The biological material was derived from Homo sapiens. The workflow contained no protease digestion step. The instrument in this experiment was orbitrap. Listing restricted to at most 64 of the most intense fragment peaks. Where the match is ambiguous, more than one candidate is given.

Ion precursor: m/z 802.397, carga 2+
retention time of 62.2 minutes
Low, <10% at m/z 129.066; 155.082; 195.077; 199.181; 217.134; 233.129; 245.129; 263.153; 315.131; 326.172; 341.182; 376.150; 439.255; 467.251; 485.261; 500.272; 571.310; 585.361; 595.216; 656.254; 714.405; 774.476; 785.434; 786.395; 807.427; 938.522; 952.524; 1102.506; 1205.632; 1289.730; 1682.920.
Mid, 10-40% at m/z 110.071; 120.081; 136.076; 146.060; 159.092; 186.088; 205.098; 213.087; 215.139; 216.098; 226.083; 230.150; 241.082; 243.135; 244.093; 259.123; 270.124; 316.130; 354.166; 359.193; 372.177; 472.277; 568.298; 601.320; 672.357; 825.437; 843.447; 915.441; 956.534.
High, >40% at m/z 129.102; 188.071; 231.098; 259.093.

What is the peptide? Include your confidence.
{"EEIITKEIEANEW": "99%"}

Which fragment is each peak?
259.093 [b_2] | 231.098 [a_2] | 159.092 [imm. W] | 372.177 [b_3] | 316.130 [y_2-H2O] | 205.098 [y_1] | 241.082 [b_2-H2O] | 843.447 [b_7] | 825.437 [b_7-H2O] | 230.150 [internal TK] | 354.166 [b_3-H2O] | 244.093 [internal NE] | 472.277 [internal ITKE] | 215.139 [internal IT] | 568.298 [b_5-H2O] | 186.088 [internal AN] | 216.098 [internal NE-CO] | 956.534 [b_8] | 243.135 [internal EI] | 359.193 [internal TKE] | 226.083 [internal NE-H2O] | 714.405 [b_6] | 315.131 [internal EAN] | 938.522 [b_8-H2O] | 500.272 [internal KEIE] | 1102.506 [y_9-NH3] | 467.251 [b_4-H2O] | 341.182 [internal TKE-H2O] | 485.261 [b_4]